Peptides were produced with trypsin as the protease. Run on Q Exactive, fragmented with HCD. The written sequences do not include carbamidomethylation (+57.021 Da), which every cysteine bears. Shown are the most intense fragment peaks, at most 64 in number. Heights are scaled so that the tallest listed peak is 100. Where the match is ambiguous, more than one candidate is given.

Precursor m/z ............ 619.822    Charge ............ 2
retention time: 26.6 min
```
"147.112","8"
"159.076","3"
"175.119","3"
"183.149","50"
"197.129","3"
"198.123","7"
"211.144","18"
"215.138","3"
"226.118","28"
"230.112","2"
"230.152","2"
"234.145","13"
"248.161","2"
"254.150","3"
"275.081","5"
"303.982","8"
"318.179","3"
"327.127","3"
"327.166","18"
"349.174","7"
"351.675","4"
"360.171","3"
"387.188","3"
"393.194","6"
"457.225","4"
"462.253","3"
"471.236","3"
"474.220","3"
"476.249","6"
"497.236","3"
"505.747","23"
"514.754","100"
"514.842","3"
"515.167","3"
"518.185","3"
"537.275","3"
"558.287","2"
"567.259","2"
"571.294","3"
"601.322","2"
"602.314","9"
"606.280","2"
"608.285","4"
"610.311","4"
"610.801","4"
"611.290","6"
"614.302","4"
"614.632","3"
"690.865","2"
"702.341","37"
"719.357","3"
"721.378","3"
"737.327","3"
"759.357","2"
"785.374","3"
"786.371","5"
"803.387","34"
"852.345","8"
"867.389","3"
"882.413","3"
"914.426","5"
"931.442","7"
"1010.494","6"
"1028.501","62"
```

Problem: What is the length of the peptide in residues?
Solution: The peptide is 12 residues long.

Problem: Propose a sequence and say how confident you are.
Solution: PIPQTPESAGNK (99%)

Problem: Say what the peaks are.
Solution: y1 = 147.112 | y3 = 318.179 | y5 = 476.249 | y7 = 702.341 | y7^2 = 351.675 | y8 = 803.387 | y9 = 931.442 | y10 = 1028.501 | y10^2 = 514.754 | y11^2 = 571.294 | b2 = 211.144 | y8-18 = 785.374 | y8-17 = 786.371 | y8-18^2 = 393.194 | y9-17 = 914.426 | y9-18^2 = 457.225 | y10-18 = 1010.494 | y10-18^2 = 505.747 | a2 = 183.149 | int SA = 159.076 | int PQ-28 = 198.123 | int PQ = 226.118 | int QT = 230.112 | int PQT = 327.166

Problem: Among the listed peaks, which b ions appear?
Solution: b2.

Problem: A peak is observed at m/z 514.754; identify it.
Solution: At m/z 514.754: y10^2, corresponding to the last 10 residues (PQTPESAGNK), charge 2+.

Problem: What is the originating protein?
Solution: Nuclear pore complex protein Nup98-Nup96 (NUP98, E1BCV4), residues 648 to 659.